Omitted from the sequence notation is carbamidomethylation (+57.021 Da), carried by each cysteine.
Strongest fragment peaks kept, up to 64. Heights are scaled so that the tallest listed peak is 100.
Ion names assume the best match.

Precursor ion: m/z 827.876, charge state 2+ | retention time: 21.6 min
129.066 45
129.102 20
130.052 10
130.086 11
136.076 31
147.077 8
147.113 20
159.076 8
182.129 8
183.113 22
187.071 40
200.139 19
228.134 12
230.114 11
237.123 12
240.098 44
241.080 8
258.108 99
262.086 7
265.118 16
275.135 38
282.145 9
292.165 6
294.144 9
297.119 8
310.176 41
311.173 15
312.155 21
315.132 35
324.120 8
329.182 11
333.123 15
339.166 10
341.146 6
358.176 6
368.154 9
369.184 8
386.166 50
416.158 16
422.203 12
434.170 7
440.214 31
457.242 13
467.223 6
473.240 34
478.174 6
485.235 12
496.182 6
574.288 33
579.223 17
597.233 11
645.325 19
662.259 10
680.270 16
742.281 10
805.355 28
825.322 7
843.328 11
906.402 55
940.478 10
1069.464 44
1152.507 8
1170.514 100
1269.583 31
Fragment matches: 147.113 (y1 +K), 310.176 (y2 +Y), 473.240 (y3 +Y), 574.288 (y4 +T), 645.325 (y5 +A), 805.355 (y6 +C), 906.402 (y7 +T), 1069.464 (y8 +Y), 1170.514 (y9 +T), 1269.583 (y10 +V), 129.066 (b2 +AG), 258.108 (b3 +E), 386.166 (b4 +Q), 485.235 (b5 +V), 129.102 (y1-H2O), 130.086 (y1-NH3), 292.165 (y2-H2O), 1152.507 (y9-H2O), 240.098 (b3-H2O), 368.154 (b4-H2O), 467.223 (b5-H2O), 230.114 (a3), 457.242 (a5), 159.076 (int(GE-CO)), 187.071 (int(GE)), 200.139 (int(QV-CO)), 228.134 (int(QV)), 237.123 (int(TY-CO)), 262.086 (int(TC)), 265.118 (int(TY)), 297.119 (int(GEQ-H2O)), 311.173 (int(QVT-H2O)), 315.132 (int(GEQ)), 329.182 (int(QVT)), 333.123 (int(TCA)), 434.170 (int(TCAT)), 496.182 (int(YTCA)), 136.076 (Y immonium)
Best match: AGEQVTYTCATYYK [99%]
Modifications: only the fixed ones
Molecular formula: C73H107N17O25S
Share of listed intensity explained: 75%

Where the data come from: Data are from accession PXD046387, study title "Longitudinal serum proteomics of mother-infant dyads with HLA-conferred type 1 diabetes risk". The biological source of the sample is Homo sapiens. Experimental condition: material: serum; clinical group: HLA-conferred type 1 diabetes risk. Proteins were digested with trypsin. Instrument: Q Exactive HF (fragmentation by HCD).